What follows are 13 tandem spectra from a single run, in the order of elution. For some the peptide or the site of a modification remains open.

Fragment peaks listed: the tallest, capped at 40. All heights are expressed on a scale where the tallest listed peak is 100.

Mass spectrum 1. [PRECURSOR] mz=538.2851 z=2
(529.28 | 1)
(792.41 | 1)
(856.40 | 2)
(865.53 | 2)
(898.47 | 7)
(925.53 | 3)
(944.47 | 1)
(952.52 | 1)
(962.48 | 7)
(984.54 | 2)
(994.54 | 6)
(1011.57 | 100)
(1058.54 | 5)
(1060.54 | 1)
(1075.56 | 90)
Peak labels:
944.47: b8
856.40: b7-NH3
529.28: prec-H2O^2+
1075.56: prec
Putative peptide: RVREM[Oxidation]GQAL
Conf.: uncertain
Alternatives: LELFQPSEL (outside chance)
The evidence is split between these peptides.

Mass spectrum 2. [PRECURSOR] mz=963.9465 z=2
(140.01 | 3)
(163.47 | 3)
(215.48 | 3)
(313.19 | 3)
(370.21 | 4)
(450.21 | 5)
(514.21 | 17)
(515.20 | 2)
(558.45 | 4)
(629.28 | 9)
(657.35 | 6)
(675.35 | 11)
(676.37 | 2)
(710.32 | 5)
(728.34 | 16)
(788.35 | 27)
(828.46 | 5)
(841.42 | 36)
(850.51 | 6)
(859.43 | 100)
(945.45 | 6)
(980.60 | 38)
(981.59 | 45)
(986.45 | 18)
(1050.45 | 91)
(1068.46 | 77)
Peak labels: none
Putative peptide: unknown

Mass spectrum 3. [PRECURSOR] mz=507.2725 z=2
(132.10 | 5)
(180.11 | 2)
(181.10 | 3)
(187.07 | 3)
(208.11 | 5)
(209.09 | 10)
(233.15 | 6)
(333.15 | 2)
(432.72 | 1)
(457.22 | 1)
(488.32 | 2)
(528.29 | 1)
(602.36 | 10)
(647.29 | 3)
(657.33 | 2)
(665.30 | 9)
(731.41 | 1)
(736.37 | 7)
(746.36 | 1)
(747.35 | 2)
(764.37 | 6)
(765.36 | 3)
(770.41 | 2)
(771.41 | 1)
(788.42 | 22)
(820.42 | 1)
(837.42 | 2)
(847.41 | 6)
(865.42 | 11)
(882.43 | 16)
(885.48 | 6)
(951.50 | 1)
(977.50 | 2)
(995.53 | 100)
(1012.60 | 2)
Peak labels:
132.10: y1 +L
233.15: y2 +T
488.32: y4 +RV
602.36: y5 +N
731.41: y6 +E
788.42: y7 +G
885.48: y8 +P
770.41: y7-H2O
771.41: y7-NH3
208.11: b2-H2O
209.09: b2-NH3
665.30: b6-NH3
333.15: b6-NH3^2+
764.37: b7-NH3
865.42: b8-NH3
432.72: b8-H2O^2+
187.07: int GE
457.22: int GENR
Putative peptide: QPGENRVTL
Conf.: secure
Alternatives: none

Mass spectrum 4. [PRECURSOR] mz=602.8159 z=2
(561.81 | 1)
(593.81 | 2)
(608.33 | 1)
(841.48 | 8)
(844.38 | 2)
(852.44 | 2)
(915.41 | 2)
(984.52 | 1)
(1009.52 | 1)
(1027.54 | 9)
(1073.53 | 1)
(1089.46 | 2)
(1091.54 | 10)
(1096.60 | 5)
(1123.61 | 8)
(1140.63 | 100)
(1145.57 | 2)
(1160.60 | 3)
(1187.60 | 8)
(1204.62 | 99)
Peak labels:
1073.53: b9
608.33: b5-NH3
852.44: b7-NH3
593.81: prec-H2O^2+
1204.62: prec
Putative peptide: RPRNTPFM[Oxidation]GI
Conf.: uncertain
Alternatives: LPWAEFESLL (outside chance)
The evidence is split between these peptides.

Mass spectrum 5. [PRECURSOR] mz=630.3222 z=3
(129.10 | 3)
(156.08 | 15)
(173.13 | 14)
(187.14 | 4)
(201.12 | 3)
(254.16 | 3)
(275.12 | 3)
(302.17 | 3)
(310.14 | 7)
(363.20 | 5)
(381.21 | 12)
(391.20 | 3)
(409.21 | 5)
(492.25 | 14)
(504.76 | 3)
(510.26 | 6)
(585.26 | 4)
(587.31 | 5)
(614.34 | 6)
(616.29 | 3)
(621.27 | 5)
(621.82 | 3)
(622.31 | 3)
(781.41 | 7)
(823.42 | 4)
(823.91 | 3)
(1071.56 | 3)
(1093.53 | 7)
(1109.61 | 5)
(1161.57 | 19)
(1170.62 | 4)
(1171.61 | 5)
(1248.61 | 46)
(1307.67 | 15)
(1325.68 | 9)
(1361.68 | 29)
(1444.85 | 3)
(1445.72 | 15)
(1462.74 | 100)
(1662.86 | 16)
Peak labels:
156.08: y1 +H
1161.57: y10
1248.61: y11 +S
1361.68: y12 +I
1462.74: y13 +T
781.41: y14^2+ +V
1662.86: y15 +T
275.12: y2-H2O
616.29: y11-NH3^2+
1445.72: y13-NH3
823.42: y15-NH3^2+
310.14: b3-H2O
409.21: b4-H2O
510.26: b5-H2O
173.13: int TV-CO
201.12: int TV
302.17: int TVT
Putative peptide: EPTVTISPSRTEALNHH
Conf.: probable
Alternatives: none

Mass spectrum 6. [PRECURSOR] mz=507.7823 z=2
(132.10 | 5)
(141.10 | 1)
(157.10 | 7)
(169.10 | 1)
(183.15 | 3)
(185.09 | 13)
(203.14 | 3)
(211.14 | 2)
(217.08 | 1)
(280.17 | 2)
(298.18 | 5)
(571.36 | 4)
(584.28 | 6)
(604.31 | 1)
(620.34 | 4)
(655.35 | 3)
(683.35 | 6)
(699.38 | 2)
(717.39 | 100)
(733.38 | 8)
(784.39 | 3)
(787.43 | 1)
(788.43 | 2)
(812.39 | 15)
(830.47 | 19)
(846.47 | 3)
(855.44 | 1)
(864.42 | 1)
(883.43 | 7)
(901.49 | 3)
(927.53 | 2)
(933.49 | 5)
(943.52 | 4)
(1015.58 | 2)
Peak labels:
132.10: y1 +L
620.34: y6
717.39: y7 +P
830.47: y8 +L
927.53: y9 +P
185.09: b2 +SP
298.18: b3 +L
699.38: y7-H2O
280.17: b3-H2O
157.10: a2
183.15: int PL-CO
211.14: int PL
Putative peptide: SPLPSRTGSL
Conf.: probable
Alternatives: none
Probably co-isolated: SPRNEVEAL [z=2] - y2 203.14, b5 584.28, b6 683.35, b7 812.39, b8 883.43

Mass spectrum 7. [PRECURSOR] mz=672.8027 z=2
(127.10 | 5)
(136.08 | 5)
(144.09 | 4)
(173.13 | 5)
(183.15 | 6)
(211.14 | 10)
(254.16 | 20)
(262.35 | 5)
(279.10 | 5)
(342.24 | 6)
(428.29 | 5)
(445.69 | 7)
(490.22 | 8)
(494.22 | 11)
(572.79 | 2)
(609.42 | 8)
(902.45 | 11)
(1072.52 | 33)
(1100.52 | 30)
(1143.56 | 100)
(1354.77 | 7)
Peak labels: none
Putative peptide: unknown

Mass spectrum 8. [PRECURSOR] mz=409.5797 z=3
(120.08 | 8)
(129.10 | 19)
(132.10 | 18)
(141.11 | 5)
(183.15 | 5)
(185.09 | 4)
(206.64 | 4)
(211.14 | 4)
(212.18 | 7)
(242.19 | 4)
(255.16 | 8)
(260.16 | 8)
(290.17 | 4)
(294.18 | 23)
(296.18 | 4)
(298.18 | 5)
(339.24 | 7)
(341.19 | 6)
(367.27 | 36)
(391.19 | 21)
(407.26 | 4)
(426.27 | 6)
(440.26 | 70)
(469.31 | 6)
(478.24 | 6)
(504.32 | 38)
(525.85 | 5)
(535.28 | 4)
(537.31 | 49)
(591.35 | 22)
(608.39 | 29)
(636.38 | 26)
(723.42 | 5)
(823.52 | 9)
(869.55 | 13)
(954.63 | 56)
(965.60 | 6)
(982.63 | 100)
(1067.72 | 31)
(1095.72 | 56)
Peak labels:
591.35: y5
185.09: b2 +SP
341.19: b3 +R
440.26: b4 +V
537.31: b5 +P
636.38: b6 +V
260.16: b5-H2O^2+
608.39: a6
120.08: imm F
Putative peptide: SPRVPVIFVVN
Conf.: probable
Alternatives: none

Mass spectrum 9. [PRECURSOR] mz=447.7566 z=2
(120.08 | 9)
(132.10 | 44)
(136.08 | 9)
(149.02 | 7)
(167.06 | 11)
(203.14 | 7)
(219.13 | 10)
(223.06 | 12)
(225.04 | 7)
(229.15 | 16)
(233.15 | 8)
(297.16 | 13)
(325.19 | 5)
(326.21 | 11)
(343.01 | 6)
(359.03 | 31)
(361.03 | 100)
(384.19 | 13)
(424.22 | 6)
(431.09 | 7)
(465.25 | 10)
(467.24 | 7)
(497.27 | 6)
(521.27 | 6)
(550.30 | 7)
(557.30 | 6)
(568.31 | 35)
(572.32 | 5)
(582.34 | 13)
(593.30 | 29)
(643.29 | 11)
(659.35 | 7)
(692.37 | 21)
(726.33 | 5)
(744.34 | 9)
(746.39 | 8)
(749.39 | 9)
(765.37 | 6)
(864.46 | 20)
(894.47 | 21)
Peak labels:
132.10: y1 +L
203.14: y2 +A
297.16: b3 +APQ
465.25: b5 +PA
593.30: b6 +Q
692.37: b7 +V
746.39: b8-NH3
Putative peptide: APQPAQVAL
Conf.: probable
Alternatives: none

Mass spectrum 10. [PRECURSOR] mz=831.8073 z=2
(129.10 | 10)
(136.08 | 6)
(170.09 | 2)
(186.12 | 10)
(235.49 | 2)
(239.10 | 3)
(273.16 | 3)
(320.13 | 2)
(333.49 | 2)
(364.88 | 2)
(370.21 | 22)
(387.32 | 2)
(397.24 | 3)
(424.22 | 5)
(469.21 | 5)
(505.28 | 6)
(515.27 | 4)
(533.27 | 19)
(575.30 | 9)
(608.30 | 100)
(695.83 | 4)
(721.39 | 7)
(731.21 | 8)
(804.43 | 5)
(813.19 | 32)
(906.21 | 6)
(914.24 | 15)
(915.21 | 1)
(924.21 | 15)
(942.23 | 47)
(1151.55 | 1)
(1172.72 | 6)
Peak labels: none
Putative peptide: no confident match

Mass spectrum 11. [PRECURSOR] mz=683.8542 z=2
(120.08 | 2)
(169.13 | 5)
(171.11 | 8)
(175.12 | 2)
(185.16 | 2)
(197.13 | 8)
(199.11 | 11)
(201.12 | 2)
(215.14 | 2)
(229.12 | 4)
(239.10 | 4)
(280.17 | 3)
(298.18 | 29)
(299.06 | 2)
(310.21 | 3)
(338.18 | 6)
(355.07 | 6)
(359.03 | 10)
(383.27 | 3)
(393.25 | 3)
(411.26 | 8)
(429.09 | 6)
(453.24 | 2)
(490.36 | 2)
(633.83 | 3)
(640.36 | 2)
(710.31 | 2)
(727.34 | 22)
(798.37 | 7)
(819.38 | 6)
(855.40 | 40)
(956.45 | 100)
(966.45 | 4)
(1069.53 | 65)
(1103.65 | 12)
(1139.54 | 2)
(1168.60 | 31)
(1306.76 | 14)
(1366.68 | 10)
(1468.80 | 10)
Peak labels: none
Putative peptide: no peptide assigned

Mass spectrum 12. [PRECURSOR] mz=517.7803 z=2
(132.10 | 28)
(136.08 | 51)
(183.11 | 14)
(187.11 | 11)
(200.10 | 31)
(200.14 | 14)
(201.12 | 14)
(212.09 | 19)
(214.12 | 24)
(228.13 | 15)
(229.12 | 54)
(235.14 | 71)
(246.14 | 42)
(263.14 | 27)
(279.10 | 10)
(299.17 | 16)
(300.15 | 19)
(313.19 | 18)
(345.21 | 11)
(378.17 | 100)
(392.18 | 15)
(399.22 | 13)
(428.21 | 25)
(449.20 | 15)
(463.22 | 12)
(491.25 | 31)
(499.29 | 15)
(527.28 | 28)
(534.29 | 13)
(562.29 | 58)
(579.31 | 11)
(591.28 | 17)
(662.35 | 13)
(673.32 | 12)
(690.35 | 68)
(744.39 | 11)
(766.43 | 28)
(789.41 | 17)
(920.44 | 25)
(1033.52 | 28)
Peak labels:
132.10: y1 +L
246.14: y2 +N
345.21: y3 +V
263.14: b2 +VY
378.17: b3 +D
491.25: b4 +I
562.29: b5 +A
690.35: b6 +Q
789.41: b7 +V
228.13: y2-H2O
229.12: y2-NH3
527.28: y5-NH3
673.32: b6-NH3
235.14: a2
534.29: a5
662.35: a6
200.10: int AQ
214.12: int VN
279.10: int YD
299.17: int AQV
300.15: int DIA
313.19: int IAQ
392.18: int YDI
428.21: int DIAQ
463.22: int YDIA
136.08: imm Y
Putative peptide: VYDIAQVNL
Conf.: secure
Alternatives: none

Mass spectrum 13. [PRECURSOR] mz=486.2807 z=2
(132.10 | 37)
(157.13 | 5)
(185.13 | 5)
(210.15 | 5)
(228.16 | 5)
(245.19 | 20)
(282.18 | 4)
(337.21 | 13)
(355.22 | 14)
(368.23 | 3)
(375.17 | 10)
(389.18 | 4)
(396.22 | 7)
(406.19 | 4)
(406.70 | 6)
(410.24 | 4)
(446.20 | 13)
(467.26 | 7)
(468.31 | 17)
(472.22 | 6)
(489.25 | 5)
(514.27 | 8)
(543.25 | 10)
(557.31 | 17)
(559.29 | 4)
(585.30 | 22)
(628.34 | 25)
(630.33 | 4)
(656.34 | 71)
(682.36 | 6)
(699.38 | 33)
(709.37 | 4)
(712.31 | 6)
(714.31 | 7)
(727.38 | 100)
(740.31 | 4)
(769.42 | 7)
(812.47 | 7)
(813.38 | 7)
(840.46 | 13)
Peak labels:
132.10: y1 +L
245.19: y2 +L
389.18: b4
446.20: b5 +G
543.25: b6 +P
656.34: b7 +I
727.38: b8 +A
840.46: b9 +L
709.37: b8-H2O
628.34: a7
699.38: a8
812.47: a9
157.13: int IA-CO
185.13: int IA
282.18: int PIA
375.17: int PYGG
472.22: int PYGGP
585.30: int PYGGPI
Putative peptide: APYGGPIALL
Conf.: probable
Alternatives: none

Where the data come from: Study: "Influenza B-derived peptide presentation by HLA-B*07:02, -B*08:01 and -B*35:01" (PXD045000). Sample species: Homo sapiens. Recorded for this sample: strain: C1R.B*07:02; material: B-lymphoblastoid cells; genotype: transfected with HLA-B*07:02; treatment: uninfected; extract: HLA class I peptides immunopurified with W6/32 antibody; fraction: pool 2. The experiment did not involve protease digestion of the sample. The mass spectrometer was Q Exactive.